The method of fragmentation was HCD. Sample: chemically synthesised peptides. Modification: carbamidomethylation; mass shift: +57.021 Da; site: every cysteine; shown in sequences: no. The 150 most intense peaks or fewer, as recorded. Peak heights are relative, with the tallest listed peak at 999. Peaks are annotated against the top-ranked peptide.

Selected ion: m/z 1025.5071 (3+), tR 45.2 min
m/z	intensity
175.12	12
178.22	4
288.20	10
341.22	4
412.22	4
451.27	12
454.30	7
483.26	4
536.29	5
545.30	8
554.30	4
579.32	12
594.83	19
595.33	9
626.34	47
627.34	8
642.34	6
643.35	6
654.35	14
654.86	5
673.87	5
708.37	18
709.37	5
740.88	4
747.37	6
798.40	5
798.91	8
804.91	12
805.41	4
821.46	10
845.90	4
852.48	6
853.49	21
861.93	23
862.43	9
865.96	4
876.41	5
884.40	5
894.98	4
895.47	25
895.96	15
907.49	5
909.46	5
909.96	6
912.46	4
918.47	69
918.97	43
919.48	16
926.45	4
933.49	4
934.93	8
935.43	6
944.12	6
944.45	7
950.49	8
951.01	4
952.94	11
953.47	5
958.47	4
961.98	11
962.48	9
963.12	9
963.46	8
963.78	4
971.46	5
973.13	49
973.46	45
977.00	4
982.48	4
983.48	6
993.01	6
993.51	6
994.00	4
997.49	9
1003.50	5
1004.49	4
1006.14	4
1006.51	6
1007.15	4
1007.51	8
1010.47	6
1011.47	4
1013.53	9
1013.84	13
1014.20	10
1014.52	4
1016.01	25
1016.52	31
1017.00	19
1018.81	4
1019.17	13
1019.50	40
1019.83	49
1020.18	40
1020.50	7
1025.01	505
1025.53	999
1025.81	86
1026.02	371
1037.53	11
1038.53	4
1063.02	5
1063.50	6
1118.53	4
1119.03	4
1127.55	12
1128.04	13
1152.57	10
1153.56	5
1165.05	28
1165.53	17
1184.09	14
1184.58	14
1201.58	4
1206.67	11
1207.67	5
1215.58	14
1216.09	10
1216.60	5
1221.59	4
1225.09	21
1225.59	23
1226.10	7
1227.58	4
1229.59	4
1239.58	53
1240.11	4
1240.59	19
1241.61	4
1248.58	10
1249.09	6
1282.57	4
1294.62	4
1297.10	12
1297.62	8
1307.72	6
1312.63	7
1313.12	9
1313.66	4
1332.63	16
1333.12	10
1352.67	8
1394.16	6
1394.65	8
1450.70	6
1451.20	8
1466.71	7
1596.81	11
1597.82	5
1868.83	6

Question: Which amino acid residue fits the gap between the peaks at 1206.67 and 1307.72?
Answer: Measured gap 101.05 versus residue mass 101.05: a match to threonine (T).

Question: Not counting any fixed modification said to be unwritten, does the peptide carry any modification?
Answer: Nope.

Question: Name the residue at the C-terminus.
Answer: R (arginine).

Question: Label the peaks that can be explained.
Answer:
  175.12 y1
  288.20 y2
  412.22 b3-H2O
  451.27 y3
  545.30 b10-H2O^2+
  554.30 b10^2+
  579.32 y4
  594.83 b11-H2O^2+
  595.33 b11-H2O^2+ isotope
  626.34 b5
  627.34 b5 isotope
  654.35 b12^2+
  673.87 b13-H2O^2+
  708.37 y5
  709.37 y5 isotope
  798.40 y13^2+
  804.91 b15^2+
  805.41 b15^2+ isotope
  821.46 y6
  861.93 b16^2+
  862.43 b16^2+ isotope
  884.40 y15^2+
  909.46 b17-H2O^2+
  909.96 b17-H2O^2+ isotope
  918.47 b17^2+
  918.97 b17^2+ isotope
  934.93 y16^2+
  935.43 y16^2+ isotope
  950.49 y7
  953.47 b18-NH3^2+
  961.98 b18^2+
  962.48 b18^2+ isotope
  1019.50 b19^2+
  1037.53 y8
  1038.53 y8 isotope
  1063.02 b20^2+
  1118.53 b21-H2O^2+
  1119.03 b21-H2O^2+ isotope
  1127.55 b21^2+
  1152.57 y9
  1184.09 b22^2+
  1184.58 b22^2+ isotope
  1206.67 b11
  1207.67 b11 isotope
  1221.59 y10-H2O
  1225.09 y22^2+
  1225.59 y22^2+ isotope
  1226.10 y22^2+ 2nd isotope
  1239.58 y10
  1240.11 b23-NH3^2+
  1240.59 y10 isotope
  1248.58 b23^2+
  1249.09 b23^2+ isotope
  1307.72 b12
  1312.63 b24^2+
  1352.67 y11
  1394.16 b25^2+
  1394.65 b25^2+ isotope
  1450.70 b26^2+
  1451.20 b26^2+ isotope
  1466.71 y12
  1868.83 y16

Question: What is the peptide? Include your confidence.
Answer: RICPVPPVSTVTGDENISDSEIEQYLR
Assignment confidence: firm

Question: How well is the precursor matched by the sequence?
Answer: Error -1.0 ppm vs. calculated m/z 1025.5082.

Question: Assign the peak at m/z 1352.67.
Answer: mz=1352.67; ion=y11; description=the last 11 residues (ISDSEIEQYLR), charge 1+

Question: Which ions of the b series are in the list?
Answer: b5, b10, b11, b12, b15, b16, b17, b18, b19, b20, b21, b22, b23, b24, b25 and b26.